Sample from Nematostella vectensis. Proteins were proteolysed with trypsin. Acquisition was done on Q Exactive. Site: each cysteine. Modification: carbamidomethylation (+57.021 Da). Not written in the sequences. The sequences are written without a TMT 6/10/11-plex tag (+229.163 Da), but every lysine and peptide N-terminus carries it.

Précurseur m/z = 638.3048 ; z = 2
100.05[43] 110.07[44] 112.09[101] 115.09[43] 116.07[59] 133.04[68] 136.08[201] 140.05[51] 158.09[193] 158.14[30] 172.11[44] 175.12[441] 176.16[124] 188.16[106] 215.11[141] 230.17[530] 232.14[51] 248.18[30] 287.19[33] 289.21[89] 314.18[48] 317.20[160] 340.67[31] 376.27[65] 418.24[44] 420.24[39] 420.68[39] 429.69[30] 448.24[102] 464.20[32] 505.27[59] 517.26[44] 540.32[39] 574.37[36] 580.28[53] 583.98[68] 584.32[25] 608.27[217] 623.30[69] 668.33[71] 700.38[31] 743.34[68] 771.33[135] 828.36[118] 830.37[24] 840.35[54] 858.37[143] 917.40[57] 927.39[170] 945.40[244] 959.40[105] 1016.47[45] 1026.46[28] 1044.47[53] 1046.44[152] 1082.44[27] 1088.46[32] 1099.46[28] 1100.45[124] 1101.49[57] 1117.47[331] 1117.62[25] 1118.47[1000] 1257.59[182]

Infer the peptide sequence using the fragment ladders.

The precursor is at m/z 638.3048, its charge is 2+, and its neutral mass is 1274.595 Da.

y ions: C-terminus first, starting mass water plus a proton (19.018):
y1 175.12: +156.10 = R
y2 232.14: +57.02 = G
y4 418.24: +186.10 = maybe S + V; order not shown
y5 505.27: +87.03 = S
y6 668.33: +163.06 = Y
y7 828.36: +160.03 = C(+57.02)
y8 959.40: +131.04 = M
From the last y ion to the whole peptide (MH+): 316.20 = S with the terminal +229.16

For the b series, read from the N-terminus and start from a proton (1.007):
b1 317.20: +316.19 = S with the terminal +229.16
b2 448.24: +131.04 = M
b3 608.27: +160.03 = C(+57.02)
b4 771.33: +163.06 = Y
b5 858.37: +87.04 = S
b6 945.40: +87.03 = S
b7 1044.47: +99.07 = V
b8 1101.49: +57.02 = G
Remaining mass between the last b ion and MH+ - H2O: 156.10 = R

The matched peptide is SMCYSSVGR, calculated mass 1274.595 Da.

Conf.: 0.99
What each peak is: 175.12 = y1, 232.14 = y2, 418.24 = y4, 505.27 = y5, 668.33 = y6, 828.36 = y7, 959.40 = y8, 317.20 = b1, 448.24 = b2, 608.27 = b3, 771.33 = b4, 858.37 = b5, 945.40 = b6, 1044.47 = b7, 1101.49 = b8, 158.09 = y1-NH3, 215.11 = y2-NH3, 314.18 = y3-NH3, 840.35 = b5-H2O, 927.39 = b6-H2O, 1026.46 = b7-H2O, 289.21 = a1, 420.24 = a2, 580.28 = a3, 743.34 = a4, 830.37 = a5, 917.40 = a6, 1016.47 = a7, 112.09 = R-NH3 immonium, 133.04 = C(cam) immonium, 136.08 = Y immonium, 230.17 = whole tag